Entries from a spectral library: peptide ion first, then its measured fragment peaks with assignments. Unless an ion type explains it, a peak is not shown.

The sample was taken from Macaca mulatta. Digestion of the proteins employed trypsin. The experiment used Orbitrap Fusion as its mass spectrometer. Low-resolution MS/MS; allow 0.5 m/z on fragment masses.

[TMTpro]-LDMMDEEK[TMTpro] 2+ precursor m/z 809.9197
451.31 541 y1
533.22 841 b2
580.29 270 y2
664.26 295 b3
692.31 187 y3-NH3
709.38 902 y3
795.25 226 b4
800.85 636 p-H2O^2
824.39 219 y4
910.39 999 b5
955.46 323 y5
1039.40 297 b6
1086.48 670 y6
1087.40 217 y6+i
1168.40 423 b7
1201.51 580 y7
Probability: 99%

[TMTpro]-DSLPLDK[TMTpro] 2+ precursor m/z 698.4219
420.18 303 b1
451.27 840 y1
452.31 130 y1+i
507.22 133 b2
566.33 136 y2
592.35 100 a3
602.32 94 b3-H2O
620.30 707 b3
621.33 118 b3+i
776.44 999 y4
777.46 229 y4+i
812.38 168 b5-H2O
830.43 85 b5
889.47 84 y5
945.45 669 b6
976.57 364 y6
Probability: 99%